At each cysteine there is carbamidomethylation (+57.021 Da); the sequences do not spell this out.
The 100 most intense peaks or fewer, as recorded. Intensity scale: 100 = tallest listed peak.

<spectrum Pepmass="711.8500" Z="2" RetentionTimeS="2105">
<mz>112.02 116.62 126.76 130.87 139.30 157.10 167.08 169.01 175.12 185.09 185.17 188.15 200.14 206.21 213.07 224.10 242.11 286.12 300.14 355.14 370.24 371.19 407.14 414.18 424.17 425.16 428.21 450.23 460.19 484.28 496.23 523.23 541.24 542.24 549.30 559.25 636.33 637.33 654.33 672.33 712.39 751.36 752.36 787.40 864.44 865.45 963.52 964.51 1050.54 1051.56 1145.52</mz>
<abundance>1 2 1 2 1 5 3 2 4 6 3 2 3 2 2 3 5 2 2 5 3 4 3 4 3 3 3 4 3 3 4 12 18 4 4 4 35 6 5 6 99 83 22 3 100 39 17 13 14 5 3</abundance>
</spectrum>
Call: MGPSSVIN[Deamidated]SVSTSR
Assignment confidence: confident
Formula: C57H99N17O23S
Calculated mass: 1421.6820 Da
Error: +2.4 ppm
Share of listed intensity explained: 69%
Bonds covered: 9 of 13
Species: Homo sapiens
Neutral mass: 1421.685 Da
Peak labels: 157.10 is internal-PS-CO; 167.08 is internal-PS-H2O; 175.12 is y1; 185.09 is internal-PS; 224.10 is internal-GPS-H2O; 242.11 is internal-GPS; 286.12 is b3; 355.14 is b4-H2O; 371.19 is internal-PSSV; 450.23 is y4; 460.19 is b5; 541.24 is b6-H2O; 542.24 is b6-H2O iso1; 549.30 is y5; 559.25 is b6; 636.33 is y6; 637.33 is y6 iso1; 654.33 is b7-H2O; 672.33 is b7; 751.36 is y7; 752.36 is y7 iso1; 864.44 is y8; 865.45 is y8 iso1; 963.52 is y9; 1050.54 is y10

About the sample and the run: Organism(s): Homo sapiens. These are HCD spectra.